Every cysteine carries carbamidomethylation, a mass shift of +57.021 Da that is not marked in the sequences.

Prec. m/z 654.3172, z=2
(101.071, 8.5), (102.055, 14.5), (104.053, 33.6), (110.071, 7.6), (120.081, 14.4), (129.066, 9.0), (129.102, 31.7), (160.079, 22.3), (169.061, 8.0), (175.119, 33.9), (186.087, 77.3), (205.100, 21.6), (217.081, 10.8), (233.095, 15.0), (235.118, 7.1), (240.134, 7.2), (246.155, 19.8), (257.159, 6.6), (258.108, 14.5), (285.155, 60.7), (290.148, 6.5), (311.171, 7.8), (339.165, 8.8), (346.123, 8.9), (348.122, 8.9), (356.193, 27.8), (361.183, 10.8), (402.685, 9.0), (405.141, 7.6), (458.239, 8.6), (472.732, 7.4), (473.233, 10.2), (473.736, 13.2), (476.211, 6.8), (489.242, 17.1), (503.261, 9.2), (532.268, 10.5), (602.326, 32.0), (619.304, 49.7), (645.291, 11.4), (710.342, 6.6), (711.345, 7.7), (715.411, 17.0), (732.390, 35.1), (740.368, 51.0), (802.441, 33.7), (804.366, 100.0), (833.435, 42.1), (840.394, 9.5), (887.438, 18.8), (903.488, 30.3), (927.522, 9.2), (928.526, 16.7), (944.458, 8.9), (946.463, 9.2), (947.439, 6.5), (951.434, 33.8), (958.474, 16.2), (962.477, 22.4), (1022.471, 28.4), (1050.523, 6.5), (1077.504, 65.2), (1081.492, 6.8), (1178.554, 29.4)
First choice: AGEM(+15.99)TSILQDAR
Reliability: 99%
Mods: oxidation on M4
Molecular formula: C52H90N16O21S
Monoisotopic mass: 1306.6187 Da
Precursor error: +0.9 ppm
Intensity explained: 22%
Bonds covered: 10 of 11
What each peak is: a2 at 101.071, imm(E) at 102.055, imm(M) at 104.053, b2 at 129.066, y1 at 175.119, y2 at 246.155, b3 at 258.108, y3 at 361.183, b4 at 405.141, y4 at 489.242, y5 at 602.326, y6 at 715.411, y7 at 802.441, y8 at 903.488, y9 at 1050.523
Probably mixed in: MTDETISEIDR, 2+, precursor 655.30. Ions: b2 at 233.095, y2 at 290.148, b3 at 348.122, y4 at 532.268, y5 at 619.304, y6 at 732.390, y7 at 833.435, y8 at 962.477, y9 at 1077.504, y10 at 1178.554

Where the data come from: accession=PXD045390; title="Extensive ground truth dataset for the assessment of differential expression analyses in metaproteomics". Digestion enzyme: trypsin. Spectra were acquired by HCD fragmentation; the instrument was Orbitrap Exploris 480.